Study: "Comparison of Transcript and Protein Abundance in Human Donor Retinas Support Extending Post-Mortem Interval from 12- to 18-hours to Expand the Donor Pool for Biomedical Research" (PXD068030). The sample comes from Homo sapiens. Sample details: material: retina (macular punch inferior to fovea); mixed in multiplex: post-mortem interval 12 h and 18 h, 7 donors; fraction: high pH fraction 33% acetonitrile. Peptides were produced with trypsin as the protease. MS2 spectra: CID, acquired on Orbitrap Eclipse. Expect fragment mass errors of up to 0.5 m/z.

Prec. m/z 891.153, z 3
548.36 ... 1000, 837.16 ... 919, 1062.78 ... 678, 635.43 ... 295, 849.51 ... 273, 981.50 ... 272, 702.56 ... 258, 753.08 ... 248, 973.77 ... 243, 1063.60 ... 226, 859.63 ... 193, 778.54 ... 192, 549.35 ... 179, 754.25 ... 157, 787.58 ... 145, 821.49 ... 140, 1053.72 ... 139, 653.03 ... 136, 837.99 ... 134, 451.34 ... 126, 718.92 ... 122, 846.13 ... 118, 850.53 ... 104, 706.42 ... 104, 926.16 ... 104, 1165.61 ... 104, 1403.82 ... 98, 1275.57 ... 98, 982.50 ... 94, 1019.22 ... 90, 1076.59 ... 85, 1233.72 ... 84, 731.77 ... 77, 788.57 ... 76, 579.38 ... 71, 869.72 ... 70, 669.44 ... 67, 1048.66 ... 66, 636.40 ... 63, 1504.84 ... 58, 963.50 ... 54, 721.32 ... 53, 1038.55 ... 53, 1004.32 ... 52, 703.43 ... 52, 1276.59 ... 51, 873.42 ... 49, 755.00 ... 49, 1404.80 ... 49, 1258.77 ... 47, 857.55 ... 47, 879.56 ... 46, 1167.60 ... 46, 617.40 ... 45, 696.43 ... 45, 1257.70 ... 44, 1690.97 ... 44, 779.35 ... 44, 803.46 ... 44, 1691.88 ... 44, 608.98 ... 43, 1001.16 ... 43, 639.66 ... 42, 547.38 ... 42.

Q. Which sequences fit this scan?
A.
#1 (+304.21)-VC(+57.02)ATLPSTVAVTSVC(+57.02)WSPK(+304.21) (0.99)

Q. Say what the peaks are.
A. 451.34 [y1] | 548.36 [y2] | 549.35 [y2 iso1] | 635.43 [y3] | 636.40 [y3 iso1] | 653.03 [b10²⁺] | 702.56 [b11²⁺] | 753.08 [b12²⁺] | 787.58 [b13-H2O²⁺] | 803.46 [y4-H2O] | 821.49 [y4] | 837.16 [b14-H2O²⁺] | 846.13 [b14²⁺] | 849.51 [b5] | 850.53 [b5 iso1] | 926.16 [b15²⁺] | 963.50 [y5-H2O] | 981.50 [y5] | 982.50 [y5 iso1] | 1019.22 [y16²⁺ or b16²⁺] | 1053.72 [b17-H2O²⁺] | 1062.78 [b17²⁺] | 1167.60 [y7] | 1233.72 [b9] | 1403.82 [b11] | 1404.80 [b11 iso1] | 1504.84 [b12] | 1690.97 [b14] | 1691.88 [b14 iso1]

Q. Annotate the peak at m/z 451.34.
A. The peak at m/z 451.34 is y1: the last residue (K), charge 1+.